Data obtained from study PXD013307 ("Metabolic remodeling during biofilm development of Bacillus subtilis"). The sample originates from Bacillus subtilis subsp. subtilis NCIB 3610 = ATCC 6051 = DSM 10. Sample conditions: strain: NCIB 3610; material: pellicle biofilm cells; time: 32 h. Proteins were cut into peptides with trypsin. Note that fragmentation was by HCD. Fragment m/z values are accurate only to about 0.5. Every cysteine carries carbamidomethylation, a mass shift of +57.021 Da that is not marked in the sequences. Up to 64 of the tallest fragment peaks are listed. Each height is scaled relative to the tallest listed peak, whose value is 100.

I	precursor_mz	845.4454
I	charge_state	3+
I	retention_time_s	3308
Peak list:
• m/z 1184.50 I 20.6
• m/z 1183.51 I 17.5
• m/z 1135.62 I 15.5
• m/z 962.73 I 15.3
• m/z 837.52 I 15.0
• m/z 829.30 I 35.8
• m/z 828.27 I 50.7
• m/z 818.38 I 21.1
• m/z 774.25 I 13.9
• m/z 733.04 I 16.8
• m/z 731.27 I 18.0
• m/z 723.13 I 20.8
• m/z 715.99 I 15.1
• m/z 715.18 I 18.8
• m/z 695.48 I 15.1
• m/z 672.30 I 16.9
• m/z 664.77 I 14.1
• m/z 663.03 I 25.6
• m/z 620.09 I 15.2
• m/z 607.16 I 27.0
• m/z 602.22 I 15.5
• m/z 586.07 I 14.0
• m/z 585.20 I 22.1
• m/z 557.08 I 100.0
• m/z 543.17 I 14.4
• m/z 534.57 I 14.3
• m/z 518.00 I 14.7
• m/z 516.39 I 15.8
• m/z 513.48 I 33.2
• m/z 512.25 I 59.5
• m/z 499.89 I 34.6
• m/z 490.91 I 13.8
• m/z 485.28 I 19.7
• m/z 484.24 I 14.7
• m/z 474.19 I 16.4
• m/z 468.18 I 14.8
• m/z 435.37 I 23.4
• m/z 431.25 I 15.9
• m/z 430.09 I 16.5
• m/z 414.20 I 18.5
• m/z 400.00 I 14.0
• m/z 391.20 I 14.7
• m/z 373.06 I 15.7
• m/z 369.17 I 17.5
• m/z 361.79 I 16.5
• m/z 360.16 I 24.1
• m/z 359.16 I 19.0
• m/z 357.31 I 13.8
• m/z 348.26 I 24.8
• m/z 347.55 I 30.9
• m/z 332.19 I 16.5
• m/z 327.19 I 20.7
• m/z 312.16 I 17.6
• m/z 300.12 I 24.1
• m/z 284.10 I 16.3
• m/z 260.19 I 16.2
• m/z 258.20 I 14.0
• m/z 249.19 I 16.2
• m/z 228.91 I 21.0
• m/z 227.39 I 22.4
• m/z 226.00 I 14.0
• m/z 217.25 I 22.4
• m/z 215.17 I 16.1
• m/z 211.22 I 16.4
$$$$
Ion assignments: y2 +LK at 260.19, y3 +V at 359.16, b4 at 512.25, b6(2+) +PI at 361.79, b7(2+) +F at 435.37, b8(2+) +E at 499.89, b9(2+) +N(+0.98) at 557.08, b2-17 at 211.22
Match: RAFHPIFEN(+0.98)VPFNSVNSFAVLK [70%]; RAFHPIFENVPFN(+0.98)SVNSFAVLK [10%]; RAFHPIFENVPFNSVN(+0.98)SFAVLK [5%]; something else [15%]
Same sequence; the site is what is uncertain.
From protein: Uncharacterized protein YfmG (yfmG, O34722); Taxon: Bacillus subtilis